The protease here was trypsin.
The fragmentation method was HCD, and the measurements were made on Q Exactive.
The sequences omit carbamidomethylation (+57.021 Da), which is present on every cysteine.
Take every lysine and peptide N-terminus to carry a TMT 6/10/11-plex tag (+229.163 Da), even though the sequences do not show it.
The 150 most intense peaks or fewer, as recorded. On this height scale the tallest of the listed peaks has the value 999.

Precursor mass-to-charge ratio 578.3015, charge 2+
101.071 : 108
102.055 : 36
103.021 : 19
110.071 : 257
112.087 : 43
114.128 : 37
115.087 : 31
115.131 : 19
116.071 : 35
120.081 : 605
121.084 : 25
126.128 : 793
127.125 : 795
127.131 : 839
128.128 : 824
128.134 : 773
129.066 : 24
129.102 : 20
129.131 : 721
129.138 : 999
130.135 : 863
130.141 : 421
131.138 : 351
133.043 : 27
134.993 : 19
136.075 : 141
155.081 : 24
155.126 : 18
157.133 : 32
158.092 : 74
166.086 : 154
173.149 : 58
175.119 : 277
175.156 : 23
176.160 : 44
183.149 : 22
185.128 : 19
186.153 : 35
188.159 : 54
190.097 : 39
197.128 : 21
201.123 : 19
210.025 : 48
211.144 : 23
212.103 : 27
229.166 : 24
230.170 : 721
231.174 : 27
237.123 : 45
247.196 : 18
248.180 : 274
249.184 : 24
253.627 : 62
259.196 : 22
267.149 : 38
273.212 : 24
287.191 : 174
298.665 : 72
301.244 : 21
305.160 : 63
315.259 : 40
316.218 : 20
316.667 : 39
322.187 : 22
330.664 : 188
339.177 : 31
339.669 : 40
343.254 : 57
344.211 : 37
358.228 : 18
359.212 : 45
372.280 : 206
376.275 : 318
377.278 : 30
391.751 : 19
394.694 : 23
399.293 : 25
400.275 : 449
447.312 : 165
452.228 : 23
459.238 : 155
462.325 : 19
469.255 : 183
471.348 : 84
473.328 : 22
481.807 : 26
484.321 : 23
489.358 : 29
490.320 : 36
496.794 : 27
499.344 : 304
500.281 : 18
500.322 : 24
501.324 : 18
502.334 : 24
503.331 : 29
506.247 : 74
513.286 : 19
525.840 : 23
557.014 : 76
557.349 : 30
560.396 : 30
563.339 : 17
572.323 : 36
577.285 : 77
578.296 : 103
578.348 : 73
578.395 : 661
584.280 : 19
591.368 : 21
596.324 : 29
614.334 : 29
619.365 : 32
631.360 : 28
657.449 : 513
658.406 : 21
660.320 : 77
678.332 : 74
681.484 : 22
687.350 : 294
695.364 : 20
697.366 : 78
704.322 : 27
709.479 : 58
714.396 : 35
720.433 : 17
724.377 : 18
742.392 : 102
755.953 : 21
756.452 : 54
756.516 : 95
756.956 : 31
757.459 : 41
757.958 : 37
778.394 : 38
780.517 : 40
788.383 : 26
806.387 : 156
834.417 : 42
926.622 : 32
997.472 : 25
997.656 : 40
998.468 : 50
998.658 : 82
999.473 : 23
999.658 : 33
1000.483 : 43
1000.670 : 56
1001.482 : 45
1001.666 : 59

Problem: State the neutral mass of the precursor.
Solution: That works out to 1154.588 Da: (m/z − 1.00728) × 2.

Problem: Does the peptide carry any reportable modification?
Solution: None to report.

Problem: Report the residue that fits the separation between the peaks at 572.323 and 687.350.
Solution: With a residue mass of 115.027, aspartate (D) matches the gap of 115.027.

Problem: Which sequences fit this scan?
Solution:
1. NDIDFFR (confident, 99%)

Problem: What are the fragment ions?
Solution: 112.087: imm R-NH3, 120.081: imm F, 121.084: imm F isotope, 126.128: reporter, 127.125: reporter, 127.131: reporter, 128.128: reporter, 128.134: reporter, 129.131: reporter, 129.138: reporter, 130.135: reporter, 130.141: reporter, 131.138: reporter, 158.092: y1-NH3, 175.119: y1, 230.170: tag ion, 231.174: tag ion isotope, 305.160: y2-NH3, 316.218: a1, 322.187: y2, 344.211: b1, 452.228: y3-NH3, 459.238: b2, 469.255: y3, 572.323: b3, 584.280: y4, 687.350: b4, 697.366: y5, 834.417: b5

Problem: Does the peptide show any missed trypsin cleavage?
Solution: No missed sites.

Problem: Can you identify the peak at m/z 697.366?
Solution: The ion at m/z 697.366 is y5, corresponding to the last 5 residues (IDFFR), charge 1+.